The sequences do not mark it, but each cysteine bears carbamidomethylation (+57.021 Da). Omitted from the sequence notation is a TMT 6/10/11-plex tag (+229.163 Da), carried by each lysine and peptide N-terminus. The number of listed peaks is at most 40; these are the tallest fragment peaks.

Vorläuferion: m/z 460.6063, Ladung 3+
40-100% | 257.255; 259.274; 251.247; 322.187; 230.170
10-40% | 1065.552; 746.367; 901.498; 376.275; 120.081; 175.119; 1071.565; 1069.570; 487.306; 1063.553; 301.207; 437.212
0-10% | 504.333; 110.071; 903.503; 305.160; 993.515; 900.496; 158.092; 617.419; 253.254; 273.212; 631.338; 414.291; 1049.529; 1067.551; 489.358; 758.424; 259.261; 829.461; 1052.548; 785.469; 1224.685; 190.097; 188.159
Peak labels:
- y1, 175.119
- y2, 322.187
- y3, 437.212
- b1, 301.207
- b2, 414.291
- y1-NH3, 158.092
- y2-NH3, 305.160
- a1, 273.212
- immonium F, 120.081
- intact tag, 230.170
Top hit: ALGKDDFR 99%
PTMs: only the fixed ones; Chemical formula: C56[13C]8H104N14[15N]2O17; Monoisotopic mass: 1378.7974 Da; Error: -0.3 ppm; Share of listed intensity explained: 26%; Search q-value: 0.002; Source protein: dihydropyrimidinase (MGAL_10B083983, A0A8B6H9E3); Protein positions: 386-393

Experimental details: The sample was taken from Mytilus galloprovincialis. The sample: run type: fraction series; material: gills; mixed conditions: control, solvent control (acetone) and TDCPP 10 µg/L at 7 and 28 days; extract: high pH reversed-phase peptide fraction; fraction: fraction 5. The digest was prepared with trypsin. The mass spectrometer used for acquisition was LTQ Orbitrap Elite.